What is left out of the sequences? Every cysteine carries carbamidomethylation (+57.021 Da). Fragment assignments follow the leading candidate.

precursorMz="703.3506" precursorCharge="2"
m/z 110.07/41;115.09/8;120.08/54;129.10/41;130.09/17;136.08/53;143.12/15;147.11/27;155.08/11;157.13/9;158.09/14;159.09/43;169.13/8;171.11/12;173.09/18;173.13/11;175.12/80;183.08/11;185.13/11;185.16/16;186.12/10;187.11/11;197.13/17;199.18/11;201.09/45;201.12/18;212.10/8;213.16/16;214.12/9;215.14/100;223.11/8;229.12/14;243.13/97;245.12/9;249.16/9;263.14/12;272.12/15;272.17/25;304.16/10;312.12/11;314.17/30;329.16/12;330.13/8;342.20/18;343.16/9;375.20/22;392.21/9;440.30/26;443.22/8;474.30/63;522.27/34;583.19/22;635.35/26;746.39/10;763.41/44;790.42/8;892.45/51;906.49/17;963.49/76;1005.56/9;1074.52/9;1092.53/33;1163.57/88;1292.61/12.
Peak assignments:
| m/z | ion |
|---|---|
| 175.12 | y1 |
| 304.16 | y2 |
| 375.20 | y3 |
| 522.27 | y4 |
| 635.35 | y5 |
| 763.41 | y6 |
| 892.45 | y7 |
| 963.49 | y8 |
| 1092.53 | y9 |
| 1163.57 | y10 |
| 1292.61 | y11 |
| 243.13 | b2 |
| 314.17 | b3 |
| 443.22 | b4 |
| 158.09 | y1-NH3 |
| 746.39 | y6-NH3 |
| 1074.52 | y9-H2O |
| 215.14 | a2 |
| 173.09 | internal EA-CO |
| 183.08 | internal EA-H2O |
| 201.09 | internal EA |
| 272.12 | internal AEA |
| 312.12 | internal EAE-H2O |
| 330.13 | internal EAE |
| 120.08 | immonium F |
Best match: LEAEAEQLFAER
Conf.: 0.99
Formula: C61H96N16O22
Monoisotopic mass: 1404.6885 Da
Precursor error: -1.3 ppm
Bond coverage: 11 of 11
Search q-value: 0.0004
Observed mass: 1404.687 Da
Residues whose order the peaks leave open: none

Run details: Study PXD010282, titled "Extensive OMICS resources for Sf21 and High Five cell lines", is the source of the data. The study's record names Spodoptera frugiperda and Trichoplusia ni. Experimental condition: strain: Sf21; material: cells; extract: tryptic peptides, high pH reversed-phase prefractionated; method: MaxQuant Andromeda peak list, HCD FTMS. For digestion, trypsin was used. Fragments with a clear isotope pattern were recalculated as singly charged ions.